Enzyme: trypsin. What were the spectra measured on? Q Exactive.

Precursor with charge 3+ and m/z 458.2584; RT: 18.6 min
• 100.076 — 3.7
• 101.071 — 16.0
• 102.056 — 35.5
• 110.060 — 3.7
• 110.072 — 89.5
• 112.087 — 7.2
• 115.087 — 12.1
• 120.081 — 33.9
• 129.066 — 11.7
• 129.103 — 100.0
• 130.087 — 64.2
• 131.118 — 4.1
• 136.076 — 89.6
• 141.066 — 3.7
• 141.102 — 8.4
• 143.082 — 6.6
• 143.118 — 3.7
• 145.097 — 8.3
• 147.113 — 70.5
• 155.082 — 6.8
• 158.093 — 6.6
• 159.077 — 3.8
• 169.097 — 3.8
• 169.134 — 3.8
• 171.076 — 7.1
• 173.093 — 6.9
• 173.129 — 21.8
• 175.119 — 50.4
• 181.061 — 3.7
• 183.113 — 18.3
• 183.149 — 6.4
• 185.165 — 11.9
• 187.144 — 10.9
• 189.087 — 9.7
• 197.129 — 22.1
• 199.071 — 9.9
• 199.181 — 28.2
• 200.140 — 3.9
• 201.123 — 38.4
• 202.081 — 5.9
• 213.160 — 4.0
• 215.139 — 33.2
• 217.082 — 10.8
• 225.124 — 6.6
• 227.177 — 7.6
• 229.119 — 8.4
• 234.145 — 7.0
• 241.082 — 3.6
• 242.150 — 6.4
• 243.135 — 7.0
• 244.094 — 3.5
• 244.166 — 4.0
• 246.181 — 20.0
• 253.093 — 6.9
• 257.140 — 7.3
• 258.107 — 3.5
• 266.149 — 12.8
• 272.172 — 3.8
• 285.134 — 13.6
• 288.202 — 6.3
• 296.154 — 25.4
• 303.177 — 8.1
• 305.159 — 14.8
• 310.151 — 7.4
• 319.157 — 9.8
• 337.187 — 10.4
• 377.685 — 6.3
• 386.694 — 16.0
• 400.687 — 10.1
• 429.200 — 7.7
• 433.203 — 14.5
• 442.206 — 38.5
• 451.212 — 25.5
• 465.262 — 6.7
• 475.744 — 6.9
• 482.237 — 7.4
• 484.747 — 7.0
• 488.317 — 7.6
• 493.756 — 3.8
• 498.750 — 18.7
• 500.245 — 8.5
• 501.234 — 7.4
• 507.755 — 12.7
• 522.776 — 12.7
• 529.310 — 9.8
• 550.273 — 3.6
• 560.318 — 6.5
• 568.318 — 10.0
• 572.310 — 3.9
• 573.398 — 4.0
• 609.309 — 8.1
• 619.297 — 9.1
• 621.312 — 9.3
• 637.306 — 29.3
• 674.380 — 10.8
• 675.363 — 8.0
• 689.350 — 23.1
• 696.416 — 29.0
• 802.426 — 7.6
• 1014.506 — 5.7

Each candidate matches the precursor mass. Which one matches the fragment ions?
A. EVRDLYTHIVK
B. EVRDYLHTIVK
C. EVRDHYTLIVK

EVRDHYTLIVK, candidate C.

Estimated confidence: confident
Peak identities: 129.103 is y1-H2O, 136.076 is imm. Y, 110.072 is imm. H, 147.113 is y1, 130.087 is y1-NH3, 442.206 is b7-H2O++, 201.123 is a2, 102.056 is a1, 215.139 is int(TL), 637.306 is b5, 199.181 is int(LI-CO), 451.212 is b7++, 197.129 is int(TL-H2O), 246.181 is y2, 498.750 is b8-H2O++, 507.755 is b8++, 185.165 is int(IV-CO), 187.144 is int(TL-CO), 400.687 is b6++, 319.157 is b5++, 619.297 is b5-H2O, 500.245 is b4, 229.119 is b2, 609.309 is a5, 227.177 is int(LI), 310.151 is b5-H2O++, 482.237 is b4-H2O, 112.087 is imm. R-NH3, 253.093 is int(DH), 1014.506 is b8, 213.160 is int(IV), 573.398 is y5